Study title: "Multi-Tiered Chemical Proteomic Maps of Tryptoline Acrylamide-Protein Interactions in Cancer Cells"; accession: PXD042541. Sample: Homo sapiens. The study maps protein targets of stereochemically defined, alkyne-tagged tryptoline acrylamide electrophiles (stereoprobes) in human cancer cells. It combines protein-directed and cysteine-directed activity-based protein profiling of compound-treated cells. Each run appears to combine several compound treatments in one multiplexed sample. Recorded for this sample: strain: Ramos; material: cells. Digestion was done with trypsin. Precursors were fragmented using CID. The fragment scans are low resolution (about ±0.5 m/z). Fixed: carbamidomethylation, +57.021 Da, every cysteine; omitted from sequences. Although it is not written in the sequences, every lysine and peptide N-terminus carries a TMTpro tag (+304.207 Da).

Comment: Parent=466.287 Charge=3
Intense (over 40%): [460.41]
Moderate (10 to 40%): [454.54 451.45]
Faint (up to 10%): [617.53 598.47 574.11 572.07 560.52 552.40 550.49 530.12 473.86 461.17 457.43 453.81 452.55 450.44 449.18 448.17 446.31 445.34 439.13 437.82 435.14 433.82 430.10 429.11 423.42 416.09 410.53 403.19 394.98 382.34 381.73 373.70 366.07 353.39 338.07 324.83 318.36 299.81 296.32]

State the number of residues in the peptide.
Length: 10 residues.

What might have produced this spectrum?
GVVGGGGGTK
Confidence: very high, 99%

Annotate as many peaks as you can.
451.45 y(1) +K | 552.40 y(2) +T | 460.41 precursor-H2O+++ | 452.55 y(1) 13C

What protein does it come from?
Myotubularin-related protein 12 (MTMR12, Q9C0I1), residues 5 to 14.